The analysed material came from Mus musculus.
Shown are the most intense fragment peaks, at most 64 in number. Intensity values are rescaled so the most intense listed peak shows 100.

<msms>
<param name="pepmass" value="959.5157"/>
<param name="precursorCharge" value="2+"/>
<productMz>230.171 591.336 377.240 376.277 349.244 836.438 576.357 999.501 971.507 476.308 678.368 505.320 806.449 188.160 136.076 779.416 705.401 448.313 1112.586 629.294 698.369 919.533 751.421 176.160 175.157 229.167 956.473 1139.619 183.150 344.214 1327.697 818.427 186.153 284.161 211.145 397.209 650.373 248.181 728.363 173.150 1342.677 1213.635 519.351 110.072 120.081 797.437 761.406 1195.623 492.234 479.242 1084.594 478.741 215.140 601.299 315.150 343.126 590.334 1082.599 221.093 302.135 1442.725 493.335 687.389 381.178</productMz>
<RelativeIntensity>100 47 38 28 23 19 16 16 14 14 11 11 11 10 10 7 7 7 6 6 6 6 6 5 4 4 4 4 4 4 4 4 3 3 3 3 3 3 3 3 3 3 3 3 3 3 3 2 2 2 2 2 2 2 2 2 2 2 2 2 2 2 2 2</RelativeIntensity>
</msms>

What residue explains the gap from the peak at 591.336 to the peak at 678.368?
The gap is 87.032, which matches serine (S), residue mass 87.032.

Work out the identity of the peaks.
376.277 is y1 +K(tmt), 505.320 is y2 +E, 576.357 is y3 +A, 705.401 is y4 +E, 806.449 is y5 +T, 919.533 is y6 +L, 1082.599 is y7 +Y, 1139.619 is y8 +G, 1327.697 is y10 +ST, 1442.725 is y11 +N(deam), 377.240 is b1 +(tmt)-F, 476.308 is b2 +V, 591.336 is b3 +N(deam), 678.368 is b4 +S, 779.416 is b5 +T, 836.438 is b6 +G, 999.501 is b7 +Y, 1112.586 is b8 +L, 1213.635 is b9 +T, 1342.677 is b10 +E, 687.389 is y4-18, 761.406 is b5-18, 818.427 is b6-18, 1195.623 is b9-18, 349.244 is a1, 448.313 is a2, 650.373 is a4, 751.421 is a5, 971.507 is a7, 1084.594 is a8, 215.140 is int(LT), 221.093 is int(GY), 302.135 is int(VN(deam)S), 120.081 is immonium F, 136.076 is immonium Y, 230.171 is tag ion

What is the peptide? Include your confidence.
(tmt)-FVN(deam)STGYLTEAEK(tmt) 99%

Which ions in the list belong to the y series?
y1, y2, y3, y4, y5, y6, y7, y8, y10 and y11.

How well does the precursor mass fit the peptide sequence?
The calculated m/z equals 959.5141; accordingly, the error equals +1.6 ppm.

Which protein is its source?
Formylglycine-generating enzyme (Sumf1, Q8R0F3), residues 137 to 149.

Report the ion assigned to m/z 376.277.
m/z 376.277 is labelled y1, which refers to the last residue (K), charge 1+.